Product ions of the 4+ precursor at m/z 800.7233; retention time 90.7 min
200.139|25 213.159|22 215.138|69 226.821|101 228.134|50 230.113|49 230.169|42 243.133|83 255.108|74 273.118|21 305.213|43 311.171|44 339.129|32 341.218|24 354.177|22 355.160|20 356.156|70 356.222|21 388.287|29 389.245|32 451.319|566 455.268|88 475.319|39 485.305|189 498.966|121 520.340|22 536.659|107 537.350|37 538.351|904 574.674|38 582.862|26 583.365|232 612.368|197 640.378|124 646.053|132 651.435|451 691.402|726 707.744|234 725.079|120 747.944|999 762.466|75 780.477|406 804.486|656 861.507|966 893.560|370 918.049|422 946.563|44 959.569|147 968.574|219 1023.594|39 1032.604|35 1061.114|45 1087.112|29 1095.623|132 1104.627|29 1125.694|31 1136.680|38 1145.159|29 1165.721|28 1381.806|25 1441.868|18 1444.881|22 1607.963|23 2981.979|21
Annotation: 451.32 [y1] | 538.35 [y2] | 651.44 [y3] | 780.48 [y4] | 893.56 [y5] | 1136.68 [y8] | 485.31 [b3²⁺] | 1165.72 [b5] | 583.37 [b5²⁺] | 1381.81 [b7] | 691.40 [b7²⁺] | 747.94 [b8²⁺] | 1607.96 [b9] | 804.49 [b9²⁺] | 861.51 [b10²⁺] | 918.05 [b11²⁺] | 968.57 [b12²⁺] | 1032.60 [b13²⁺] | 1061.11 [b14²⁺] | 1104.63 [b15²⁺] | 520.34 [y2-H2O] | 762.47 [y4-H2O] | 959.57 [b12-H2O²⁺] | 1023.59 [b13-H2O²⁺] | 1095.62 [b15-H2O²⁺] | 1145.16 [b16-H2O²⁺] | 200.14 [LN-CO internal] | 213.16 [VI internal] | 215.14 [LT internal] | 228.13 [LN internal] | 230.11 [TQ internal] | 243.13 [EL internal] | 255.11 [QGS-H2O internal] | 273.12 [QGS internal] | 341.22 [LLN internal] | 305.21 [tag ion]
Suggested sequence: (tmtpro)-TK(tmtpro)MPVSELLNLTQGSVIELSK(tmtpro) [confident, 99%]
Mods: a TMTpro tag on the N-terminus, a TMTpro tag on K2 and a TMTpro tag on K21; Theoretical neutral mass: 3198.8719 Da; Matched intensity: 82%; Protein: Flagellar motor switch protein FliN (fliN, Q6MI47); Species: Bdellovibrio bacteriovorus; Measured neutral mass: 3198.864 Da; Order not fixed by the main ion series: T1-M3, P4-V5, S6-E7

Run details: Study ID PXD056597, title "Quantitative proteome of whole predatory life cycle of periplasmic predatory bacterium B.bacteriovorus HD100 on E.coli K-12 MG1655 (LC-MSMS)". Sample organism: Bdellovibrio bacteriovorus HD100. Experimental condition: strain: HD100 and K-12 MG1655; material: cell pellet; genotype: wild type; medium: Ca/HEPES buffer. Proteolysis: trypsin. Data were collected on Orbitrap Fusion Lumos.